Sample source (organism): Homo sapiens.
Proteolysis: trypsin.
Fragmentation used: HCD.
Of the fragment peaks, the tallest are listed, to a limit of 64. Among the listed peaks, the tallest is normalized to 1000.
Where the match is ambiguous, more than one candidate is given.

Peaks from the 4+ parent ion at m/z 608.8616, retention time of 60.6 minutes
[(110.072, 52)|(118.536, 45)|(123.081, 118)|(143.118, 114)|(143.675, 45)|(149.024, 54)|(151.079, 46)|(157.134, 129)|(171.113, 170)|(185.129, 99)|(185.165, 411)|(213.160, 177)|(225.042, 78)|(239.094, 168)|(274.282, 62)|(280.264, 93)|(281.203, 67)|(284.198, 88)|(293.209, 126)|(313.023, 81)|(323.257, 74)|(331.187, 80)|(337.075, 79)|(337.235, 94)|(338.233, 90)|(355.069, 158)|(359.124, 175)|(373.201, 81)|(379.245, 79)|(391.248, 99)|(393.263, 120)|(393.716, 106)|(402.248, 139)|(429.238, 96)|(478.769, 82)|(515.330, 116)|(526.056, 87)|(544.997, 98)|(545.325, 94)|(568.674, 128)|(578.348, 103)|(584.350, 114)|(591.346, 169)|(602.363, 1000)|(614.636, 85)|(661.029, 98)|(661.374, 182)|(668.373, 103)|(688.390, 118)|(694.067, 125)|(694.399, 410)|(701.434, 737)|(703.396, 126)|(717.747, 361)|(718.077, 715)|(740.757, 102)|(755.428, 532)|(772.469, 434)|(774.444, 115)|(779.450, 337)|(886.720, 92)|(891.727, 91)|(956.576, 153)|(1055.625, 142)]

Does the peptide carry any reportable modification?
None to report.

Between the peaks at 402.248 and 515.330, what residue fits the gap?
They sit 113.082 apart, and that matches leucine or isoleucine (L/I) (residue mass 113.084).

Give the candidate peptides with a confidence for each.
VILHGEHAVVHGKVALAVSLNLR (confidence 99%)

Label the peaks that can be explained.
402.248 y3 | 515.330 y4 | 602.363 y5 | 701.434 y6 | 772.469 y7 | 740.757 y21 3+ | 213.160 b2 | 393.716 b7 2+ | 429.238 b8 2+ | 478.769 b9 2+ | 774.444 b15 2+ | 584.350 y5-H2O | 185.165 a2 | 143.118 AV-CO internal | 157.134 AL-CO internal | 171.113 AV internal | 185.129 AL internal | 284.198 VAL internal | 110.072 imm. H